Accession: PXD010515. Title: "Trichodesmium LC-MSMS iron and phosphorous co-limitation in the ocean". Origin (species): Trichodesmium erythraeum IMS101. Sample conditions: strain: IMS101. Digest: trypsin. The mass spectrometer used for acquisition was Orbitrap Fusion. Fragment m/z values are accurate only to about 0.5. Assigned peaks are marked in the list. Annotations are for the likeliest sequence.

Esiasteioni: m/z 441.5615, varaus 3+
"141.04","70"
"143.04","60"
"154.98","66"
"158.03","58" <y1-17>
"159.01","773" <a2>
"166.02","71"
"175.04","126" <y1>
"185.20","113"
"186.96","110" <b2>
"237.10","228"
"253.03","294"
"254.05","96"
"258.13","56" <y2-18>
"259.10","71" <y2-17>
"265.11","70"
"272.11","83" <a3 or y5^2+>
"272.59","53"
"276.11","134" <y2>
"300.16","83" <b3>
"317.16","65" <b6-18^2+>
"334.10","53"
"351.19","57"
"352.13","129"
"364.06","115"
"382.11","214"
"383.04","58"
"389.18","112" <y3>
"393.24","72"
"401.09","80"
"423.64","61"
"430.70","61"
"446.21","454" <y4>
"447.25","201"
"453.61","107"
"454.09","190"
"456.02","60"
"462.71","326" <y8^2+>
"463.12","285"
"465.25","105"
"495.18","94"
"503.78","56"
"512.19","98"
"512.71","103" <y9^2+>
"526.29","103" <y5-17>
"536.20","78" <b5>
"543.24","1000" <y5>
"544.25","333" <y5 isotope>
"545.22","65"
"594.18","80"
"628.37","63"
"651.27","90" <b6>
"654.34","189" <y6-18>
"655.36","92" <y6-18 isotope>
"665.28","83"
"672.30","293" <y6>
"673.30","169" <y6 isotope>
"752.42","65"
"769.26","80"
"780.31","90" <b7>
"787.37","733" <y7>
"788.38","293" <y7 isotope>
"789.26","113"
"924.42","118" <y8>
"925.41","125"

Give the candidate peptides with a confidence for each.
{"DAIVHDEPGITR": "99%"}

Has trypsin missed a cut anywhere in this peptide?
None were missed.

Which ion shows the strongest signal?
m/z 543.24 = y5; the last 5 residues (PGITR), charge 1+.